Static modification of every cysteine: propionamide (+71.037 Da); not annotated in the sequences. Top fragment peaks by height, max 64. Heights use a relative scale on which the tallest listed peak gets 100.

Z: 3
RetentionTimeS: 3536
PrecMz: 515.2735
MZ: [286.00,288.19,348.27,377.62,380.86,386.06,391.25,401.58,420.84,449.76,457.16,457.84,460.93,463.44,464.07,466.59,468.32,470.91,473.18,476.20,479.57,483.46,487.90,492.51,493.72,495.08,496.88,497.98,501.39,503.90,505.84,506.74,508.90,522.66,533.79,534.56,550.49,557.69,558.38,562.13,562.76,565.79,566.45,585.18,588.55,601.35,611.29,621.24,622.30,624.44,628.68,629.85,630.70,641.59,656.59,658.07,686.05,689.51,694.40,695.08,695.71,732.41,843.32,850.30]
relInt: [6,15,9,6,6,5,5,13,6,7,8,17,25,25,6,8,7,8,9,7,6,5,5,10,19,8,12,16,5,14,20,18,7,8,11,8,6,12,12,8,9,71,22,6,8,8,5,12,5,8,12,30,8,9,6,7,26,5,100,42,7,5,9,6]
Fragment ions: 288.19 [y2 +LR], 566.45 [y4 +YD], 694.40 [y5 +K], 460.93 [y7^2 +PE], 565.79 [y9^2 +PL], 629.85 [y10^2 +Q], 463.44 [y11^3 +E], 624.44 [b6], 850.30 [b8 +PE], 628.68 [b11^2 +KYD]
Possible sequences:
1) GVEQPLPEKYDLR | 0.98
Mods: none | Chemical formula: C69H110N18O22 | Matched intensity: 38% | Cleavages seen: 7 of 12 | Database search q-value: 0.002 | Protein: Peptidase C1A papain C-terminal domain-containing protein (CPZ25_008075, A0A4P9C765) | Observed mass: 1542.799 Da | Residues the ladder does not order: G1-V2, P5-L6, P7-E8, Y10-D11, L12-R13

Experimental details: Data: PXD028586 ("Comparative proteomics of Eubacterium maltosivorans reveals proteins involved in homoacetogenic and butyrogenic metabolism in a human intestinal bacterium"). The sample analysed here came from Eubacterium maltosivorans. Cells harvested at late exponential phase; in-stage-tip preparation with DTT reduction, acrylamide alkylation, on-tip trypsin digestion on C18 membranes; nanoLC-MS/MS on an LTQ-Orbitrap XL. Conditions of this sample: material: cells; time: late exponential phase. The enzyme used for digestion was trypsin. Fragmentation was done with CID. Fragments were measured at unit resolution, so match them within 0.5 m/z.